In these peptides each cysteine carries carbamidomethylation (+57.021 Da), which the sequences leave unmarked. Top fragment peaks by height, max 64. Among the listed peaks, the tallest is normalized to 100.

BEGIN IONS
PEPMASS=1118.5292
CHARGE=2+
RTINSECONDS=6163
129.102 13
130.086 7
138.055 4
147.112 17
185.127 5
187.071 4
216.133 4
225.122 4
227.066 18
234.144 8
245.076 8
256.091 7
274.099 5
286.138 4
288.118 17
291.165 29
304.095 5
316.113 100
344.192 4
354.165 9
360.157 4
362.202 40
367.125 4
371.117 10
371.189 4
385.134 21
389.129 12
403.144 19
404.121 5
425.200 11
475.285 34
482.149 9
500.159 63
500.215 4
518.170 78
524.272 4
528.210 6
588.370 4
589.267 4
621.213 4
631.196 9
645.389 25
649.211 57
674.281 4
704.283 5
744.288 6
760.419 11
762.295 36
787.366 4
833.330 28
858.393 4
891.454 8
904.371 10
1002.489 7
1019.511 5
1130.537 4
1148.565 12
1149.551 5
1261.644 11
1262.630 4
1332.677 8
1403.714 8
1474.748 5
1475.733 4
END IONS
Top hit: [+42.0106]-SDASDMLAAALEQMDGIIAGSK
Assignment confidence: firm, 99%
PTMs: acetylation on the N-terminus
Formula: C92H154N24O36S2
Theoretical neutral mass: 2235.0399 Da
Source protein: Liprin-beta-1 (PPFIBP1, Q86W92)
Species: Homo sapiens
Neutral mass: 2235.044 Da
Assignments:
| m/z | ion |
|---|---|
| 316.113 | b3+ |
| 518.170 | b5+ |
| 500.159 | b5-H2O+ |
| 649.211 | b6+ |
| 362.202 | y4+ |
| 762.295 | b7+ |
| 475.285 | y5+ |
| 291.165 | y3+ |
| 833.330 | b8+ |
| 645.389 | y7+ |
| 385.134 | b4-H2O+ |
| 403.144 | b4+ |
| 227.066 | b2-H2O+ |
| 147.112 | y1+ |
| 288.118 | a3+ |
| 129.102 | y1-H2O+ |
| 389.129 | int DASD |
| 1148.565 | y11+ |
| 1261.644 | y12+ |
| 760.419 | y8+ |
| 904.371 | b9+ |
| 631.196 | b6-H2O+ |
| 234.144 | y2+ |
| 891.454 | y9+ |
| 1332.677 | y13+ |
| 245.076 | b2+ |
| 1403.714 | y14+ |
| 130.086 | y1-NH3+ |
| 1002.489 | y10-NH3+ |
| 744.288 | b7-H2O+ |
| 1019.511 | y10+ |
| 185.127 | int LA |
| 1474.748 | y15+ |
| 304.095 | int MDG |
| 286.138 | int DGI |
| 216.133 | y2-H2O+ |
| 187.071 | int DA |
| 621.213 | a6+ |
| 588.370 | y6+ |
| 371.189 | int LEQ |
| 1130.537 | y11-H2O+ |
| 344.192 | y4-H2O+ |
| 360.157 | int DML |

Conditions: Derived from Homo sapiens. Conditions of this sample: strain: SW480; material: colon carcinoma cells; treatment: KP1537; extract: cytoplasmic fraction; method: shotgun LC-MS/MS, Q Exactive. MS2 fragmentation method: HCD.